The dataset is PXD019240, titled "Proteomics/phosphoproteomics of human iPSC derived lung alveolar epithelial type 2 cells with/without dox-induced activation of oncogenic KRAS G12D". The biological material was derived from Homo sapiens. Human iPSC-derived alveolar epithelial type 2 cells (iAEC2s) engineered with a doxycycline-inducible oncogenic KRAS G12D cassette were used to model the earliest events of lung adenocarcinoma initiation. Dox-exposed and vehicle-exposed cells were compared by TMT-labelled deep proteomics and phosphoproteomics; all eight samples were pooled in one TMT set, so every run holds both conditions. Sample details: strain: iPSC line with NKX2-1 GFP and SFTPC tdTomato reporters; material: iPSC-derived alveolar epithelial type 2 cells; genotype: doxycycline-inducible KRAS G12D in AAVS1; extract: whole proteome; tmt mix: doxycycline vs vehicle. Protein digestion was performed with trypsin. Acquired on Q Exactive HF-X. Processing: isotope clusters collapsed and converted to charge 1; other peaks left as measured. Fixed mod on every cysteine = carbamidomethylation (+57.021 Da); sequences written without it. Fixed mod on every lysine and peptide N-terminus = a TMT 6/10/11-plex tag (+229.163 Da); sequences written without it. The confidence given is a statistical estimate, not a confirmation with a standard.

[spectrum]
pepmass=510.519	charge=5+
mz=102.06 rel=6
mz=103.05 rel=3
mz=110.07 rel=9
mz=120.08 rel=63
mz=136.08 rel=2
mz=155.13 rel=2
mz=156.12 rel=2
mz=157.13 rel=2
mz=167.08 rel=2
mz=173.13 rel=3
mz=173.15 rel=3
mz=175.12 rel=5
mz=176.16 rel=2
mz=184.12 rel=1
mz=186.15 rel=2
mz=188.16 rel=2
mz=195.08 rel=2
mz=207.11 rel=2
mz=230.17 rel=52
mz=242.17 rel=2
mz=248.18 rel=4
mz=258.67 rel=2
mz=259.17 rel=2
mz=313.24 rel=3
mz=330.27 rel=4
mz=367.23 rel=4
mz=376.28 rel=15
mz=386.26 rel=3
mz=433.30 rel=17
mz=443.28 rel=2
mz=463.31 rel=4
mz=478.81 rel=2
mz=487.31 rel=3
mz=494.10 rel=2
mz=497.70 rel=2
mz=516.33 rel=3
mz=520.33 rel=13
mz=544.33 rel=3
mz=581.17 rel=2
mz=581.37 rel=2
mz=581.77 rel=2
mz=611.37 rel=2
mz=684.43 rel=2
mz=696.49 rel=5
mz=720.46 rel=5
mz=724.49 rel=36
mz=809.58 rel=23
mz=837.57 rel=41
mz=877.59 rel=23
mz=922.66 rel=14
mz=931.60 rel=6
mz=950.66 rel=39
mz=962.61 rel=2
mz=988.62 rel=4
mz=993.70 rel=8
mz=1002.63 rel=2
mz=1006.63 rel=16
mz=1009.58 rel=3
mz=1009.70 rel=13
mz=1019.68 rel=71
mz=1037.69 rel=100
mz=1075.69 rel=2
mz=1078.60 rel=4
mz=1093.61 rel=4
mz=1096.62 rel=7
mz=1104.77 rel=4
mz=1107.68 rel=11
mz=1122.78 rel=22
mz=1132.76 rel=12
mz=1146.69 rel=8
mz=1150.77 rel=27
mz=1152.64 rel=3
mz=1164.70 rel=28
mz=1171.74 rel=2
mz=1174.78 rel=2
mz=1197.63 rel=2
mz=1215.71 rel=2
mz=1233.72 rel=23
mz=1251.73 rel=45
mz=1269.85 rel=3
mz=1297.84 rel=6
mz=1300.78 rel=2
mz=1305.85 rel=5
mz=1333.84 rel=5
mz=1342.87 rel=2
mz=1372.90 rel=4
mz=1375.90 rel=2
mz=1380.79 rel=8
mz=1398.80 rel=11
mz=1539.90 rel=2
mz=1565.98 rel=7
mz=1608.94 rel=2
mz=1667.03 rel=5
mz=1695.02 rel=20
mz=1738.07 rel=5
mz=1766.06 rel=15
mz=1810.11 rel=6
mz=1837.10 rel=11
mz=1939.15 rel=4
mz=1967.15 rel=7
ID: HKIISIFSGTEKGSK
Reliability: high
Modified residues: only the fixed ones | Chemical formula: C105[13C]16H202N24[15N]4O30 | Matched intensity: 76% | Cleavages seen: 14 of 14 | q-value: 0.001 | Organism: Homo sapiens | Precursor neutral mass: 2547.559 Da | Order not fixed by the main ion series: none
Assigned peaks:
- b5, 1037.69
- b5-H2O, 1019.68
- immonium F, 120.08
- tag ion, 230.17
- y8, 1251.73
- b3, 837.57
- b4, 950.66
- b2, 724.49
- y7, 1164.70
- b6, 1150.77
- y4, 877.59
- y8-H2O, 1233.72
- a3, 809.58
- a6, 1122.78
- y5, 1006.63
- y1, 376.28
- a4, 922.66
- a5, 1009.70
- y3, 520.33
- b6-H2O, 1132.76
- y6, 1107.68
- y9, 1398.80
- immonium H, 110.07
- y7-H2O, 1146.69
- y9-H2O, 1380.79
- immonium E, 102.06
- b7, 1297.84
- a2, 696.49
- y2, 463.31
- b1, 367.23
- y5-H2O, 988.62
- internal EK, 487.31
- a7, 1269.85
- internal EKG, 544.33
- b2 3+, 242.17
- b1 2+, 184.12